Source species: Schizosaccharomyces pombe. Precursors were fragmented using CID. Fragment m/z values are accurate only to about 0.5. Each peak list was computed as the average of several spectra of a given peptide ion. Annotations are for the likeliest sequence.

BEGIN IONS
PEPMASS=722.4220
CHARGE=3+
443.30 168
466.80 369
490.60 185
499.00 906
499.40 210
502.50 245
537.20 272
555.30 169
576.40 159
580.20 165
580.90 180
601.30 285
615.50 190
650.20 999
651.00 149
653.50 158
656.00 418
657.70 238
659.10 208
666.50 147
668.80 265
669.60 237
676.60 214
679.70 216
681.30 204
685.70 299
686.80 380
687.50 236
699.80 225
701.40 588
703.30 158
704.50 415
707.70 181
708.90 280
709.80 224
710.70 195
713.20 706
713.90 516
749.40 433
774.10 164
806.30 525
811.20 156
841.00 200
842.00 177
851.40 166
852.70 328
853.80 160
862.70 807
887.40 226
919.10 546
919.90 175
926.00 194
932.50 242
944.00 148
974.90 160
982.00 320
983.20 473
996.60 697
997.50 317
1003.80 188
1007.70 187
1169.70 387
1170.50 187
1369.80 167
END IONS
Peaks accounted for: 499.00 [y9++]; 862.70 [y15++]; 996.60 [y9]; 919.10 [y16++]; 806.30 [y14++]; 983.20 [y17++]; 749.40 [y13++]; 656.00 [y17+++]; 1169.70 [b10]; 982.00 [b17++]; 997.50 [y9 isotope]; 685.70 [y12++]; 601.30 [y5]; 1170.50 [b10 isotope]; 555.30 [b5]; 1369.80 [y12]; 851.40 [b15++]; 580.20 [y10++]; 774.10 [b14-H2O++]; 576.40 [b10-H2O++]; 653.50 [b12-H2O++]
Assignment: SIQILLKPIYPGQLHM(ox)LGK [near certain, 99%]
PTMs: oxidation on M16
Elemental formula: C101H169N25O25S
Monoisotopic mass: 2164.2442 Da
Bond coverage: 11 of 18
Residues whose order the peaks leave open: S1-I2, P8-I9, P11-L14, M16-L17, G18-K19